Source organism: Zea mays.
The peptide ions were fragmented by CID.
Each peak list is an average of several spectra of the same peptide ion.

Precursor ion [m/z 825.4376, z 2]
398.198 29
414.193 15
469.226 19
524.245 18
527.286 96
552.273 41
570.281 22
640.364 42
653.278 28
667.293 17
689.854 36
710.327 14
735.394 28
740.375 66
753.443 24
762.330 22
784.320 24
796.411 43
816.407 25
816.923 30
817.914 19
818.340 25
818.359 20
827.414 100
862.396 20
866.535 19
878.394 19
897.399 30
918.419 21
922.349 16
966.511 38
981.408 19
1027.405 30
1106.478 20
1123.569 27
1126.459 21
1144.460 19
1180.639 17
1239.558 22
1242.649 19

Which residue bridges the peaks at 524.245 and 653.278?
With a residue mass of 129.043, glutamate (E) matches the gap of 129.033.

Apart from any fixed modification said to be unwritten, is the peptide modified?
None.

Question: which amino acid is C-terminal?
The residue is arginine (R).

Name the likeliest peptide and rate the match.
1. GLTHDEMLLLPTGPR 0.99

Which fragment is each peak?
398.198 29 ?
414.193 15 ?
469.226 19 ?
524.245 18 b5
527.286 96 y5
552.273 41 ?
570.281 22 ?
640.364 42 y6
653.278 28 b6
667.293 17 ?
689.854 36 b13²⁺
710.327 14 ?
735.394 28 ?
740.375 66 y13²⁺
753.443 24 y7
762.330 22 ?
784.320 24 b7
796.411 43 ?
816.407 25 precursor-H2O²⁺
816.923 30 precursor-NH3²⁺
817.914 19 ?
818.340 25 ?
818.359 20 ?
827.414 100 ?
862.396 20 ?
866.535 19 y8
878.394 19 ?
897.399 30 b8
918.419 21 ?
922.349 16 ?
966.511 38 ?
981.408 19 ?
1027.405 30 ?
1106.478 20 ?
1123.569 27 b10
1126.459 21 ?
1144.460 19 ?
1180.639 17 ?
1239.558 22 ?
1242.649 19 ?